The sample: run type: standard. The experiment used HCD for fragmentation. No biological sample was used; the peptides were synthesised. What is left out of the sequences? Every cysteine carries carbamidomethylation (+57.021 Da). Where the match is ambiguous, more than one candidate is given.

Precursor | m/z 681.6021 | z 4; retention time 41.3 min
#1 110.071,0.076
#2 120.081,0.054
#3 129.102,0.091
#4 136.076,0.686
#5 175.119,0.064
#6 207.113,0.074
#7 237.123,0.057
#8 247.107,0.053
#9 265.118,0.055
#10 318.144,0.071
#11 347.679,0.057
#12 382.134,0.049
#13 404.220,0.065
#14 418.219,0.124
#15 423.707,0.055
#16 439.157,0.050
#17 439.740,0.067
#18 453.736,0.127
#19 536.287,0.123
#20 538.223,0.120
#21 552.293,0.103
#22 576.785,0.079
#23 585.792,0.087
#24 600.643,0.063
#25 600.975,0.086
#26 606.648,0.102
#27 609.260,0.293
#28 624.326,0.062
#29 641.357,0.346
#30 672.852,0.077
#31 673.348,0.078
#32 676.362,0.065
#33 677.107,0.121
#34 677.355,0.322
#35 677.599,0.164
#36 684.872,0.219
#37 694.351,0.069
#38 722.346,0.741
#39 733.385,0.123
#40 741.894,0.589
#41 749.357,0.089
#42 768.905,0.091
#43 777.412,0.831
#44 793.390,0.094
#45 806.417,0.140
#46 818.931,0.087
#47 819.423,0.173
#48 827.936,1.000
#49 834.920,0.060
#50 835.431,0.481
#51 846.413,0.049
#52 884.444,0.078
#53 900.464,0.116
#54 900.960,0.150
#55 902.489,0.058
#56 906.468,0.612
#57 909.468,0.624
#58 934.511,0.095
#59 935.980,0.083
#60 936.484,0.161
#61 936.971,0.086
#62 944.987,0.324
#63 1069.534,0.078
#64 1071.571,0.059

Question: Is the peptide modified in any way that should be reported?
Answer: No.

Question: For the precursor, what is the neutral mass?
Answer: 2722.379 Da, from (m/z − 1.00728) × 4.

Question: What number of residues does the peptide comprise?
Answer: 25 residues long.

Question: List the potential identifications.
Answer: DEHGVALLAYTANSPLHKEFNAAVR (firm)

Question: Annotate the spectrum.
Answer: 110.071 imm. H | 120.081 imm. F | 136.076 imm. Y | 175.119 y1 | 237.123 int YT-CO | 247.107 int YT-H2O | 265.118 int YT | 382.134 b3 | 418.219 b8²⁺ | 439.157 b4 | 453.736 b9²⁺ | 536.287 y9²⁺ | 538.223 b5 | 552.293 y15³⁺ | 576.785 b11-H2O²⁺ | 585.792 b11²⁺ | 606.648 y16³⁺ | 609.260 b6 | 641.357 y11²⁺ | 676.362 y12-NH3²⁺ | 677.107 precursor-H2O⁴⁺ | 677.355 precursor-H2O⁴⁺ isotope | 684.872 y12²⁺ | 694.351 a7 | 722.346 b7 | 733.385 y13-NH3²⁺ | 741.894 y13²⁺ | 768.905 y14-NH3²⁺ | 777.412 y14²⁺ | 806.417 y7 | 818.931 y15-H2O²⁺ | 819.423 y15-NH3²⁺ | 827.936 y15²⁺ | 835.431 b8 | 900.464 y16-H2O²⁺ | 900.960 y16-NH3²⁺ | 906.468 b9 | 909.468 y16²⁺ | 934.511 y8 | 935.980 y17-H2O²⁺ | 936.484 y17-H2O²⁺ isotope | 944.987 y17²⁺ | 1069.534 b10 | 1071.571 y9

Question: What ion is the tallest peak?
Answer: The ion at m/z 827.936 is y15²⁺, corresponding to the last 15 residues (TANSPLHKEFNAAVR), charge 2+.

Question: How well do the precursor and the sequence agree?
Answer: Against the calculated m/z of 681.6030, the error is -1.3 ppm.

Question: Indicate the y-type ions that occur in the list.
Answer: y1, y7, y8, y9, y11, y12, y13, y14, y15, y16 and y17.